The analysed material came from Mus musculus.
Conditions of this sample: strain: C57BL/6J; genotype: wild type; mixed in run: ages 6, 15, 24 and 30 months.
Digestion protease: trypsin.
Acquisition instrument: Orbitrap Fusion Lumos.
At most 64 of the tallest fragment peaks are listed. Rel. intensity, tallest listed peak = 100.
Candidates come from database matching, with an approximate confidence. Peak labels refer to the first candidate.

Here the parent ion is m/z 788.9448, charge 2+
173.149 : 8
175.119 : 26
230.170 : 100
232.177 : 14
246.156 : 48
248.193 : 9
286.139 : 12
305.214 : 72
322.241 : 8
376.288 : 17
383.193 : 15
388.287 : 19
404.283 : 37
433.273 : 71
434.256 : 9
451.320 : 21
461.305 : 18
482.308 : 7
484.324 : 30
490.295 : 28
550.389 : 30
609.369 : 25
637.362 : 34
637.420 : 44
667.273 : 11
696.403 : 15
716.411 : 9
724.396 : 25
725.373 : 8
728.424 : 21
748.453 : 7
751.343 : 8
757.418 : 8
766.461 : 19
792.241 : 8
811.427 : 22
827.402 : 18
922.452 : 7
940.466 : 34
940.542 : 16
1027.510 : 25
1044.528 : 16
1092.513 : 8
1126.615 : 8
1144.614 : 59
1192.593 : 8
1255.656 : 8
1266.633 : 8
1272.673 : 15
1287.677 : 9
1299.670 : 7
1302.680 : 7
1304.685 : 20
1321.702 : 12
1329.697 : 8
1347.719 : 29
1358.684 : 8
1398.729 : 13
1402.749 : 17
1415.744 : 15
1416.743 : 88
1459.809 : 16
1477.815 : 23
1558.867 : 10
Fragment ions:
550.389,y2 +K(tmtpro)V
637.420,y3 +S
766.461,y4 +E
1144.614,y8
433.273,b1 +(tmtpro)-Q
490.295,b2 +G
637.362,b3 +F
724.396,b4 +S
811.427,b5 +S
940.466,b6 +E
1027.510,b7 +S
1459.809,b8 +K(tmtpro)
748.453,y4-H2O
1126.615,y8-H2O
922.452,b6-H2O
609.369,a3
696.403,a4
305.214,tag ion
Peptide call: (tmtpro)-QGFSSESK(tmtpro)V [confident, 99%]
PTMs: a TMTpro tag on the N-terminus and a TMTpro tag on K8; Chemical formula: C57[13C]14H115N13[15N]4O22; Share of listed intensity explained: 39%; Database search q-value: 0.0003; Protein: Beta-1 adrenergic receptor (Adrb1, P34971); Position in protein: 458-466; Observed mass: 1575.875 Da